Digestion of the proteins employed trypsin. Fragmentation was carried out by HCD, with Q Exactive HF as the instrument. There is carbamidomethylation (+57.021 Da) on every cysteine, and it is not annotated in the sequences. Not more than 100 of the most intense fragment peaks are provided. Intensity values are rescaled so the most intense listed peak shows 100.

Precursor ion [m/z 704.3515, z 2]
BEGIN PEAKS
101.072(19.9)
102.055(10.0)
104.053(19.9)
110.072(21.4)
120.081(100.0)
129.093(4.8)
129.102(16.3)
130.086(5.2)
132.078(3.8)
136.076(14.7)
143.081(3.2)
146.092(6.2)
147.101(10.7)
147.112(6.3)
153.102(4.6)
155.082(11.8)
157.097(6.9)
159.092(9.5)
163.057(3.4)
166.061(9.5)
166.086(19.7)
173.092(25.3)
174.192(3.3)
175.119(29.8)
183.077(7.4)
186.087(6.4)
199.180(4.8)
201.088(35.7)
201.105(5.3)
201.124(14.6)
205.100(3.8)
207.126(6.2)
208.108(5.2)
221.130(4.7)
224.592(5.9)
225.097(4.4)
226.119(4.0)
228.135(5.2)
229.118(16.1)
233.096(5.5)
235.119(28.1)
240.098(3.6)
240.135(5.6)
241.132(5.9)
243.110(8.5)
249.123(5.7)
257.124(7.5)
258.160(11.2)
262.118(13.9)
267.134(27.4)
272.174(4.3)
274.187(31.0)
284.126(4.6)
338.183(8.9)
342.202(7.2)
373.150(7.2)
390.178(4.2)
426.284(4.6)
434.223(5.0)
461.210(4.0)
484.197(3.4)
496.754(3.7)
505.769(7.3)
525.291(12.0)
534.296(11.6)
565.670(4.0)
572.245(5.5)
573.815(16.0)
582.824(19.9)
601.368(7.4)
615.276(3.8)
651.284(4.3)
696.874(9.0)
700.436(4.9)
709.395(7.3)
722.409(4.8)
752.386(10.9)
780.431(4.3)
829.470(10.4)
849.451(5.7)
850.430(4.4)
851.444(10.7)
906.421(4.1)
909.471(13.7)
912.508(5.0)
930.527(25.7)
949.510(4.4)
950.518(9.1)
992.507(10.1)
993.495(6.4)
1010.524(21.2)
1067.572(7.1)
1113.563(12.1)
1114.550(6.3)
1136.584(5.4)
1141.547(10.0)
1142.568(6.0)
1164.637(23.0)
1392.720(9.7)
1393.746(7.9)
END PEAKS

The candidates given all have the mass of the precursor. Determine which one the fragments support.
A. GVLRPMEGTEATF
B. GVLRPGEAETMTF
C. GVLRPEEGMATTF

Answer: B

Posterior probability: 0.99
Labelled peaks:
mz,ion
102.06,imm E
104.05,imm M
120.08,imm F
129.10,a2+
157.10,b2+
166.09,y1+
249.12,y2-H2O+
267.13,y2+
284.13,PGE internal
426.28,b4+
496.75,b10-H2O++
505.77,b10++
709.40,b7+
780.43,b8+
909.47,b9+
992.51,b10-H2O+
993.50,b10-NH3+
1010.52,b10+
1113.56,a11+
1141.55,b11+